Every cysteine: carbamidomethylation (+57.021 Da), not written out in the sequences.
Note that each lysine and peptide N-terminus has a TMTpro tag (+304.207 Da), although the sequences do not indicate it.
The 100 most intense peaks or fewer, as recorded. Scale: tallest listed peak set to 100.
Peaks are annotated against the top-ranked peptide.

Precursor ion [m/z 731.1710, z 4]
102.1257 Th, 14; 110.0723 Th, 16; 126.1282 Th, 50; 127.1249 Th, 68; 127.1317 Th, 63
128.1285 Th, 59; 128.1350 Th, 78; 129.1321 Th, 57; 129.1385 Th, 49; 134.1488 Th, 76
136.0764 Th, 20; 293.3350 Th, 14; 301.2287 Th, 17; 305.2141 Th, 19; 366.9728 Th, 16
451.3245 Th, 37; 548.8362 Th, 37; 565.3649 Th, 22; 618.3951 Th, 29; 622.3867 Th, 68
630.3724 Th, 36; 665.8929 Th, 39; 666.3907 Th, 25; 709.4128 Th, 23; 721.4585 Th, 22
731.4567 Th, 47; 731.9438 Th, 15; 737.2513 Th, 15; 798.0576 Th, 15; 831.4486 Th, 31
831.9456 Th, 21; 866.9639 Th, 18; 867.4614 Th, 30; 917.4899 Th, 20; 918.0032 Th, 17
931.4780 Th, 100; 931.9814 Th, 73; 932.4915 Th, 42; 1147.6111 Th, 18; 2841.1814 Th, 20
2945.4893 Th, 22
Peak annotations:
y1 +K	451.3245
y2 +N	565.3649
y3 +G	622.3867
y4 +V	721.4585
b4++	548.8362
b5++ +Y	630.3724
b6++ +A	665.8929
b7++ +S	709.4128
b9++ +ED	831.4486
b10++ +A	866.9639
b11++ +E	931.4780
imm Y	136.0764
intact tag	305.2141
reporter ion	126.1282
reporter ion	127.1249
reporter ion	127.1317
reporter ion	128.1285
reporter ion	128.1350
reporter ion	129.1321
reporter ion	129.1385
reporter ion	134.1488
b6++ iso1	666.3907
b9++ iso1	831.9456
b10++ iso1	867.4614
b11++ iso1	931.9814
b11++ iso2	932.4915
Putative peptide: MIDKYASEDAELLLVGNK, 0.99
Modified residues: only the fixed ones
Chemical formula: C112[13C]21H220N24[15N]6O39S
Error: +5.0 ppm
Share of listed intensity explained: 80%
From protein: Ras-related protein Rab-12 (Rab12, P35283)
Organism: Mus musculus
Neutral mass: 2920.655 Da
Order not shown by the fragments: M1-K4, E8-D9

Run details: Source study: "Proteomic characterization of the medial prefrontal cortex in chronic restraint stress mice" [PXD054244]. The sample comes from Mus musculus. Sample conditions: material: medial prefrontal cortex. Proteolysis: trypsin. The instrument in this experiment was Orbitrap Fusion Lumos.